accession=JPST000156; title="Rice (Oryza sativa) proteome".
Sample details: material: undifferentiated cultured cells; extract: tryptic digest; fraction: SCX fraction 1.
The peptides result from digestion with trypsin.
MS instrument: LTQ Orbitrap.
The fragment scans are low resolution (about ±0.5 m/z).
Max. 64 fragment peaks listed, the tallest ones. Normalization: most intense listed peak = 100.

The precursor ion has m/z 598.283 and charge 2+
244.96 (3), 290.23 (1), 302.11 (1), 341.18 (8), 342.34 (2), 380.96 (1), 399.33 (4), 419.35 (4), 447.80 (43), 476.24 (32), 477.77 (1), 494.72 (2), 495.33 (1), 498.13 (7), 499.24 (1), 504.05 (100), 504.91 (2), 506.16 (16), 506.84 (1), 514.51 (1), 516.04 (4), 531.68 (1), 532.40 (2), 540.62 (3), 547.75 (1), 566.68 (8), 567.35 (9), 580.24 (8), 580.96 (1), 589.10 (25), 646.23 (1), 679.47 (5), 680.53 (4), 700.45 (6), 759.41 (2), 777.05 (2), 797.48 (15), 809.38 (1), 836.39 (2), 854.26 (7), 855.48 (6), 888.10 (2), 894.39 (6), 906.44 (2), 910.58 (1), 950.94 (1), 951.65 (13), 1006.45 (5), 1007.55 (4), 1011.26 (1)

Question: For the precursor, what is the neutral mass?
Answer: First m/z − 1.00728, then × 2: 1194.551 Da.

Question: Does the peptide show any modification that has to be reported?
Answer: None.

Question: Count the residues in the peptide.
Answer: Peptide length = 11 residues.

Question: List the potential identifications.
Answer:
1) DEGPPPALEDR [0.99]

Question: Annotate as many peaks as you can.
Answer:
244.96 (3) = b2+, 290.23 (1) = unknown, 302.11 (1) = unknown, 341.18 (8) = unknown, 342.34 (2) = unknown, 380.96 (1) = unknown, 399.33 (4) = unknown, 419.35 (4) = y3+, 447.80 (43) = y8++, 476.24 (32) = y9++, 477.77 (1) = unknown, 494.72 (2) = unknown, 495.33 (1) = unknown, 498.13 (7) = unknown, 499.24 (1) = unknown, 504.05 (100) = unknown, 504.91 (2) = unknown, 506.16 (16) = unknown, 506.84 (1) = unknown, 514.51 (1) = unknown, 516.04 (4) = unknown, 531.68 (1) = unknown, 532.40 (2) = y4+, 540.62 (3) = unknown, 547.75 (1) = unknown, 566.68 (8) = unknown, 567.35 (9) = unknown, 580.24 (8) = unknown, 580.96 (1) = unknown, 589.10 (25) = precursor-H2O++, 646.23 (1) = unknown, 679.47 (5) = unknown, 680.53 (4) = unknown, 700.45 (6) = y6+, 759.41 (2) = unknown, 777.05 (2) = unknown, 797.48 (15) = y7+, 809.38 (1) = unknown, 836.39 (2) = unknown, 854.26 (7) = unknown, 855.48 (6) = unknown, 888.10 (2) = unknown, 894.39 (6) = y8+, 906.44 (2) = unknown, 910.58 (1) = unknown, 950.94 (1) = unknown, 951.65 (13) = y9+, 1006.45 (5) = unknown, 1007.55 (4) = unknown, 1011.26 (1) = unknown

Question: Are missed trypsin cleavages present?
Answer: Missed cleavages: none.

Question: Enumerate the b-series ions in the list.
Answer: b2.

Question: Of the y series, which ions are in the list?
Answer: y3, y4, y6, y7, y8 and y9.